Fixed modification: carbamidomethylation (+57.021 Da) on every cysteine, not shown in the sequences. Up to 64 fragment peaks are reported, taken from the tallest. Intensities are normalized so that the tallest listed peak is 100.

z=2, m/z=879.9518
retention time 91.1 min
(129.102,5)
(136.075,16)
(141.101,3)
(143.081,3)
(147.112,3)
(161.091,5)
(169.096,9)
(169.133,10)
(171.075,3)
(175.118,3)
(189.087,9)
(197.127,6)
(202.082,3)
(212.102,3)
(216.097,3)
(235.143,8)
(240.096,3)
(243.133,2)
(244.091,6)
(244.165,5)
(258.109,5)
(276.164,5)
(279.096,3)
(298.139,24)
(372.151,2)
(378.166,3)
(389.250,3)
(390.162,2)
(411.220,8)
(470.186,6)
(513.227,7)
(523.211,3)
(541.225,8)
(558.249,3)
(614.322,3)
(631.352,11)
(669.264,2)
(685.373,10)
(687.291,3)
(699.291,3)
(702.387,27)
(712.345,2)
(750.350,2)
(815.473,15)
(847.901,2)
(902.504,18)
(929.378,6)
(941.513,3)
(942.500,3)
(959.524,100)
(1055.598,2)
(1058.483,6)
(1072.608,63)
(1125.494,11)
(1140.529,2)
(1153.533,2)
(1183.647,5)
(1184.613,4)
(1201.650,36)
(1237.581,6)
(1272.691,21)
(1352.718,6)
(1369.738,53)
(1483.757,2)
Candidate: STSNPAELGSLANQLTR
P(correct): 0.99
PTMs: none
Monoisotopic mass: 1757.8908 Da
Intensity explained: 79%
Neutral mass: 1757.889 Da
Order taken from the database: S1-T2, S3-N4, N13-Q14
Peak assignments: {"y(1)": 175.118, "y(2)": 276.164, "y(3)": 389.250, "y(5)": 631.352, "y(6)": 702.387, "y(7)": 815.473, "y(8)": 902.504, "y(9)": 959.524, "y(10)": 1072.608, "y(11)": 1201.650, "y(12)": 1272.691, "y(13)": 1369.738, "y(13)^2": 685.373, "b(2)": 189.087, "b(4)": 390.162, "b(6)": 558.249, "b(7)": 687.291, "y(5)-NH3": 614.322, "y(9)-H2O": 941.513, "y(9)-NH3": 942.500, "y(11)-H2O": 1183.647, "y(11)-NH3": 1184.613, "y(13)-NH3": 1352.718, "b(2)-H2O": 171.075, "b(3)-H2O": 258.109, "b(4)-H2O": 372.151, "b(5)-NH3": 470.186, "b(6)-NH3": 541.225, "a(2)": 161.091, "internal-PA-CO": 141.101, "internal-PA": 169.096, "internal-SN": 202.082, "internal-NP": 212.102, "internal-EL": 243.133, "internal-PAE": 298.139, "internal-PAEL": 411.220}

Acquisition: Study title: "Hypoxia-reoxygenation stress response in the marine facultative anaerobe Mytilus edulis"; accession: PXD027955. The material is from Mytilus edulis. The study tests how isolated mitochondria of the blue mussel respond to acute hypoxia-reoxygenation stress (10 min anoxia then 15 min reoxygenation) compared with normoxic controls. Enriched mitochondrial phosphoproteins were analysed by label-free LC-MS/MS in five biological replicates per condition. Experimental condition: material: digestive gland mitochondria; extract: phosphoprotein enrichment; treatment: hypoxia-reoxygenation (10 min anoxia, 15 min reoxygenation). The protein sample was treated with trypsin for digestion. The instrument was Q Exactive.